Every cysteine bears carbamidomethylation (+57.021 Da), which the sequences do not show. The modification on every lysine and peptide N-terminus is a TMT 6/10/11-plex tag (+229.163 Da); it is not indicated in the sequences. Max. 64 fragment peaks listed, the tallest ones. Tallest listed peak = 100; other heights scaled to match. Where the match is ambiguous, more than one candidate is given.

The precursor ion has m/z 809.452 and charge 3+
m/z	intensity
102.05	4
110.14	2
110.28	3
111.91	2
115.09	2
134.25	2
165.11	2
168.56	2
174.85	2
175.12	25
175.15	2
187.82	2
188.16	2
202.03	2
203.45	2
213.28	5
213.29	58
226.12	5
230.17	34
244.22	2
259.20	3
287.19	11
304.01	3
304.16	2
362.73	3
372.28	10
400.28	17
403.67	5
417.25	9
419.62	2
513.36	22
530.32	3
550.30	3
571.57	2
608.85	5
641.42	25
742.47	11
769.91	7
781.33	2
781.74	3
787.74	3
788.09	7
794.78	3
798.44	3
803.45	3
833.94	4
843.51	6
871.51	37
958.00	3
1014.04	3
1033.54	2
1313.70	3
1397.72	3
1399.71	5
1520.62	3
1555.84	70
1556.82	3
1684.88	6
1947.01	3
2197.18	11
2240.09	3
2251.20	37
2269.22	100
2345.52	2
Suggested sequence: GLLQTEPQNNQAKELER
Est. probability: 0.99
Alternatives: none in contention
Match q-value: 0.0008; Protein: Mitochondrial fission 1 protein (FIS1, Q9Y3D6); Species: Homo sapiens
Annotated peaks:
102.05 → Imm-E
175.12 → y_1
226.12 → int. PQ
230.17 → tag ion
259.20 → a_1
287.19 → b_1
304.16 → y_2
372.28 → a_2
400.28 → b_2
417.25 → y_3
513.36 → b_3
608.85 → y_8++
641.42 → b_4
742.47 → b_5
769.91 → y_11-NH3++
803.45 → prec-H2O+++
833.94 → y_12-H2O++
843.51 → a_6
871.51 → b_6
1014.04 → y_15++
1313.70 → y_9-NH3
1555.84 → y_11
1684.88 → y_12

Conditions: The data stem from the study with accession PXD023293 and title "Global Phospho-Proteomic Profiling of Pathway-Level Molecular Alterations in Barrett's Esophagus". Sampled organism(s): Homo sapiens. Sample details: material: esophageal biopsy; multiplexed: Barrett's esophagus, paired adjacent normal and non-Barrett's control biopsies. Proteins were subjected to digestion with trypsin. The spectra were recorded on Q Exactive HF-X. The software merged each recognised isotope cluster into one peak at charge 1.